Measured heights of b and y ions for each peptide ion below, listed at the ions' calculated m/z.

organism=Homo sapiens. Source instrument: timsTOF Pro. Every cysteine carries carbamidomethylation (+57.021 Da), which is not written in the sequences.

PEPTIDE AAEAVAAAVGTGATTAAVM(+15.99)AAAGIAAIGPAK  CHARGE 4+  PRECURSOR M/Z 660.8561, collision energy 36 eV
272.124 <56> (b3)
314.195 <25> (y7²⁺)
315.203 <49> (y3)
343.161 <59> (b4)
372.224 <59> (y4)
434.766 <5> (y10²⁺)
442.230 <100> (b5)
485.308 <59> (y5)
513.267 <45> (b6)
556.345 <48> (y6)
579.321 <30> (y13²⁺)
584.304 <92> (b7)
627.382 <47> (y7)
655.341 <41> (b8)
699.892 <5> (y16²⁺)
740.466 <24> (y8)
754.409 <23> (b9)
797.488 <49> (y9)
811.431 <12> (b10)
836.459 <10> (y19²⁺)
868.525 <70> (y10)
939.562 <28> (y11)
969.500 <26> (b12)
1010.599 <47> (y12)
1157.635 <11> (y13)
1256.703 <20> (y14)
1327.740 <6> (y15)

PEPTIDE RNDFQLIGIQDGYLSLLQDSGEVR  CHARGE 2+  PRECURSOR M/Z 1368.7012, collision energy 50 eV
271.151 <94> (b2)
386.178 <71> (b3)
533.247 <77> (b4)
547.283 <79> (y5)
790.369 <82> (y7)
1185.637 <92> (b10)
1300.664 <100> (b11)
1436.738 <40> (y13)

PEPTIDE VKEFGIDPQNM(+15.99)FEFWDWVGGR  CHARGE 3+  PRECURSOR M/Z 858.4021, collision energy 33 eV
232.140 <52> (y2)
289.162 <73> (y3)
357.213 <67> (b3)
388.230 <23> (y4)
395.211 <20> (b7²⁺)
504.282 <48> (b4)
507.766 <32> (b9²⁺)
511.746 <59> (y8²⁺)
574.310 <67> (y5)
638.306 <100> (b11²⁺)
674.387 <64> (b6)
689.337 <78> (y6)
711.840 <59> (b12²⁺)
776.361 <45> (b13²⁺)
780.340 <63> (y12²⁺)
789.414 <59> (b7)
849.895 <27> (b14²⁺)
875.416 <8> (y7)
892.896 <35> (y14²⁺)
942.935 <32> (b15²⁺)
950.410 <47> (y15²⁺)
1000.448 <31> (b16²⁺)
1014.525 <44> (b9)
1022.484 <53> (y8)
1108.997 <8> (y18²⁺)
1128.568 <35> (b10)
1151.527 <17> (y9)
1445.631 <39> (y11)
1551.715 <8> (b13)

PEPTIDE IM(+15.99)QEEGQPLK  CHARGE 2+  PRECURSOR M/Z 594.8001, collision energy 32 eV
260.197 <59> (y2)
261.127 <74> (b2)
357.250 <100> (y3)
389.185 <73> (b3)
542.330 <44> (y5)
671.372 <92> (y6)
704.292 <54> (b6)
800.415 <80> (y7)
832.351 <58> (b7)
928.473 <89> (y8)
1042.487 <67> (b9)
1075.509 <14> (y9)

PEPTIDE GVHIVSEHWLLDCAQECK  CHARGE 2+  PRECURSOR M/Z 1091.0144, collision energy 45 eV
407.240 <96> (b4)
436.186 <81> (y3)
506.309 <74> (b5)
593.341 <86> (b6)
722.383 <70> (b7)
859.442 <100> (b8)

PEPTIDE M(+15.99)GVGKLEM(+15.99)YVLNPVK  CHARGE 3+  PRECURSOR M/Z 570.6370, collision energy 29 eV
343.234 <55> (y3)
457.277 <65> (y4)
489.249 <69> (b5)
570.361 <33> (y5)
570.775 <77> (b10²⁺)
611.331 <58> (y10²⁺)
669.429 <70> (y6)
703.889 <76> (y12²⁺)
731.376 <75> (b7)
753.423 <82> (y13²⁺)
781.934 <100> (y14²⁺)
832.493 <81> (y7)
979.528 <21> (y8)
1108.571 <29> (y9)
1140.543 <56> (b10)

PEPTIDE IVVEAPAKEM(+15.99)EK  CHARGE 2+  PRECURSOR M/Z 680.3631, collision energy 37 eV
423.191 <44> (y3)
441.271 <53> (b4)
512.308 <31> (b5)
552.233 <79> (y4)
680.328 <27> (y5)
680.398 <79> (b7)
751.365 <32> (y6)
848.418 <100> (y7)
919.455 <71> (y8)
1048.498 <45> (y9)
1084.571 <31> (b10)
1147.566 <67> (y10)